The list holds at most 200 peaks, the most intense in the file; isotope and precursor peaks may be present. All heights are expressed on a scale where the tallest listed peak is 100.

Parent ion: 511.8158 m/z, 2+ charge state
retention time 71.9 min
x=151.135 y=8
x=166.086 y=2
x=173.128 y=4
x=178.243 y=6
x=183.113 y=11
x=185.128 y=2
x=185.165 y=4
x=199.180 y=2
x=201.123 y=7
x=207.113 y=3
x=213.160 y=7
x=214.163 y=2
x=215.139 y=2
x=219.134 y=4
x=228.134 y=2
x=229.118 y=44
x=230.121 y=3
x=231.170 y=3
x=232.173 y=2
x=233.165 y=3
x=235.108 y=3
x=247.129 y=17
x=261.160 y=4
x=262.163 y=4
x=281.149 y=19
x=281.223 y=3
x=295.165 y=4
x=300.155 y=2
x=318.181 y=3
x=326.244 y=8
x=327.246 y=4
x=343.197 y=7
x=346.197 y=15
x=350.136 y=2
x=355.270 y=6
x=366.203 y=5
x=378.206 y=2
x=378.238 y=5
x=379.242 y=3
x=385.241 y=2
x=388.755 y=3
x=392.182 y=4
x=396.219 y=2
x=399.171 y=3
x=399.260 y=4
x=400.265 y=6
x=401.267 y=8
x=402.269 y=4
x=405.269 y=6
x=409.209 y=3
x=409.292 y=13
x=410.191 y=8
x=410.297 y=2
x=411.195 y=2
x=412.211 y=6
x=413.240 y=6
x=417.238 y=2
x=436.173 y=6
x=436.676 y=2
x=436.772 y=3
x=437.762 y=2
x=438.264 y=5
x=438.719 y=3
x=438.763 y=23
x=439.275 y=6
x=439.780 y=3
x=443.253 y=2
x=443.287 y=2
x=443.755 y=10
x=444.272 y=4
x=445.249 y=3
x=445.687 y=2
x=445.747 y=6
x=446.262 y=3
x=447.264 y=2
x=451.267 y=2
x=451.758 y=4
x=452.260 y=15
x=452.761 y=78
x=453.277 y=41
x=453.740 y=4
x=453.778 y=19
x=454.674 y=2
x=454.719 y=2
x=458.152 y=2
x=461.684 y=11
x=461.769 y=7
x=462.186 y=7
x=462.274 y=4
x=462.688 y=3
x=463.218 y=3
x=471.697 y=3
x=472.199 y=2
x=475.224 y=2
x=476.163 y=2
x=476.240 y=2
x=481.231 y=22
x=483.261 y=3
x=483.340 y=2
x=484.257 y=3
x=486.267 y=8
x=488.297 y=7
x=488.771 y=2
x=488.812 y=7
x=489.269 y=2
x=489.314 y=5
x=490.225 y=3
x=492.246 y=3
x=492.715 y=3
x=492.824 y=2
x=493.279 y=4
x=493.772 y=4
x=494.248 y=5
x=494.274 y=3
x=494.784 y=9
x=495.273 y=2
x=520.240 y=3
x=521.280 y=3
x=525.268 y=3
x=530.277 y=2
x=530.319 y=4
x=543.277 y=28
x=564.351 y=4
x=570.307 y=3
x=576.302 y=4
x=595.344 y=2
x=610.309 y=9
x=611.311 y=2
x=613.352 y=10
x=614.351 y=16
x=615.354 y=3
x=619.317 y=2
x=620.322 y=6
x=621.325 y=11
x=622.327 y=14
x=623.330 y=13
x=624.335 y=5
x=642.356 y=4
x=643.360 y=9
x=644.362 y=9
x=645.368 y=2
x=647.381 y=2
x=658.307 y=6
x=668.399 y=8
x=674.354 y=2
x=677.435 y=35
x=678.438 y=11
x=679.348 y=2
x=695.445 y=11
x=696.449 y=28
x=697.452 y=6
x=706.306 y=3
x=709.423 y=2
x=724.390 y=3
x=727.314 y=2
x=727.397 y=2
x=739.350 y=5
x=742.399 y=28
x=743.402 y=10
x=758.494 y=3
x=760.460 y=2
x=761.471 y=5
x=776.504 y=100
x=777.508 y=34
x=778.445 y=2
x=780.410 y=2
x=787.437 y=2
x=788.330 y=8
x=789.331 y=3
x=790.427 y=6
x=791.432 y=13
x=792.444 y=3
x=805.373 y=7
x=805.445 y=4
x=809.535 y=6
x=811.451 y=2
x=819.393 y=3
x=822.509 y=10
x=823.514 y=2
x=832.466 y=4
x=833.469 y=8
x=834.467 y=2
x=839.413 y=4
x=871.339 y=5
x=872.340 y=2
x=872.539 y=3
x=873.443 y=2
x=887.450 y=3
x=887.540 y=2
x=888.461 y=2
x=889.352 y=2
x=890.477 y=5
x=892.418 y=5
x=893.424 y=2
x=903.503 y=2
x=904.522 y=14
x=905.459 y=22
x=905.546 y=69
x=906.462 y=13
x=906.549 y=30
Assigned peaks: 247.129 y(2) +EV, 346.197 y(3) +V, 709.423 y(6) +HIL, 822.509 y(7) +I, 201.123 b(2) +SI, 451.267 b(4) +IH, 564.351 b(5) +I, 677.435 b(6) +L, 776.504 b(7) +V, 388.755 b(7)++, 905.546 b(8) +E, 453.277 b(8)++, 229.118 y(2)-H2O, 183.113 b(2)-H2O, 758.494 b(7)-H2O, 887.540 b(8)-H2O, 444.272 b(8)-H2O++, 173.128 a(2), 326.244 int ILV, 230.121 y(2)-H2O M+1, 327.246 int ILV M+1, 453.778 b(8)++ M+1, 678.438 b(6) M+1, 777.508 b(7) M+1, 823.514 y(7) M+1, 906.549 b(8) M+1
First choice: SIIHILVEV (99%)
PTMs: none | Molecular formula: C48H83N11O13 | Mass error: -0.1 ppm | Matched intensity: 33% | Bonds covered: 7 of 8 | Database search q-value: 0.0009 | From protein: Thrombopoietin receptor (MPL, P40238)
Probable second peptide in the scan: ALVESLEYV [z=2] - 185.128 b(2), 281.149 y(2), 410.191 y(3), 413.240 b(4), 610.309 y(5), 613.352 b(6), 739.350 y(6), 742.399 b(7), 905.459 b(8)

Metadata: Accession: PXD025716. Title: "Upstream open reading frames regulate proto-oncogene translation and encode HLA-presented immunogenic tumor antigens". Sample origin: Homo sapiens. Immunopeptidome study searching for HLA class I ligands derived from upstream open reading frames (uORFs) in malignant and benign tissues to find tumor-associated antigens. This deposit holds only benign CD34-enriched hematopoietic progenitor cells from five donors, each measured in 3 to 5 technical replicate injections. Sample conditions: material: CD34-enriched hematopoietic progenitor cells from mobilized blood; clinical group: benign (no hematological malignancy); extract: HLA class I peptides (W6/32 immunoaffinity); method: nano-LC-MS/MS, Orbitrap Fusion Lumos, CID, positive. Prep note: protease digestion skipped. Precursors were fragmented using CID.